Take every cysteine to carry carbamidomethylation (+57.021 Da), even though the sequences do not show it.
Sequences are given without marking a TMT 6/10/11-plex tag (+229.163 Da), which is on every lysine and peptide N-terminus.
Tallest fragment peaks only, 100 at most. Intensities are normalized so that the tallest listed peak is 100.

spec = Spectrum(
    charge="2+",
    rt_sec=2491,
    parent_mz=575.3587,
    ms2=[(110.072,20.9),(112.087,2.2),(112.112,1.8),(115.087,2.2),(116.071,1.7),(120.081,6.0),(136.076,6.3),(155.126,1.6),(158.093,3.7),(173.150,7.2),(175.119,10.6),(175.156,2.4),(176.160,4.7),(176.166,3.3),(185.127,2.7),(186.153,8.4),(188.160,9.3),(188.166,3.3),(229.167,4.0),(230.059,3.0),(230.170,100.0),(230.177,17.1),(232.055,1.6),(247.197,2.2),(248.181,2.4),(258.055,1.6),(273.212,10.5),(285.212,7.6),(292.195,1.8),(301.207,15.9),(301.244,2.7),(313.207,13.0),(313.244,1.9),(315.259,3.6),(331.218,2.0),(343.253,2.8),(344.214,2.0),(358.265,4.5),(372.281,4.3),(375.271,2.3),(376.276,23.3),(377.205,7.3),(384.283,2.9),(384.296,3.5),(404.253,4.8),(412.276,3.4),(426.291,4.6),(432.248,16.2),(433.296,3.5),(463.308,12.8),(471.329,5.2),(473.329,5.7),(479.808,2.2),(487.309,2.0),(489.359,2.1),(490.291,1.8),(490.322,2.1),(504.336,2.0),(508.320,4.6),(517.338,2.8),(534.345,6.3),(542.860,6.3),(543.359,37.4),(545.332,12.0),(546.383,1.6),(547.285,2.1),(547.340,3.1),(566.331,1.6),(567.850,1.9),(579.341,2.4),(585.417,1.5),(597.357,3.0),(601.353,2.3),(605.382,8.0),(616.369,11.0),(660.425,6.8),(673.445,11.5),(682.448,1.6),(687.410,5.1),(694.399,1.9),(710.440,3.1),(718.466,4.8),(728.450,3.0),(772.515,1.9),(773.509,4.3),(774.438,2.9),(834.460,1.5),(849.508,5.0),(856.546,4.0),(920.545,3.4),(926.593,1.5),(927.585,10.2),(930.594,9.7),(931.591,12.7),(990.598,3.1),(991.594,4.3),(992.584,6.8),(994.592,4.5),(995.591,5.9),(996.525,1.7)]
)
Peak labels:
mz,ion
376.276,y1
463.308,y2
534.345,y3
605.382,y4
718.466,y5
849.508,y6
301.207,b1
432.248,b2
545.332,b3
616.369,b4
687.410,b5
774.438,b6
358.265,y1-H2O
273.212,a1
404.253,a2
517.338,a3
230.170,intact tag
Putative IDs:
#1 AMLAASK (prob. 99%)
Mods: only the fixed ones
Theoretical neutral mass: 1148.6993 Da
Explained intensity: 38%
Backbone bonds with an ion: 6 of 6
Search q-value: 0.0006
Protein: Splicing factor, suppressor of white-apricot homolog (SFSWAP, Q12872)
Location: 938-944
Protein's organism: Homo sapiens
Observed mass: 1148.703 Da
Order taken from the database: none

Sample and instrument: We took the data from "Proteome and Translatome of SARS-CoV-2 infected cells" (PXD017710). The sample comes from Homo sapiens. Conditions of this sample: run type: fraction series; material: cells; fraction: 7. Protein digestion was performed with trypsin. Which instrument and fragmentation? Q Exactive HF and HCD.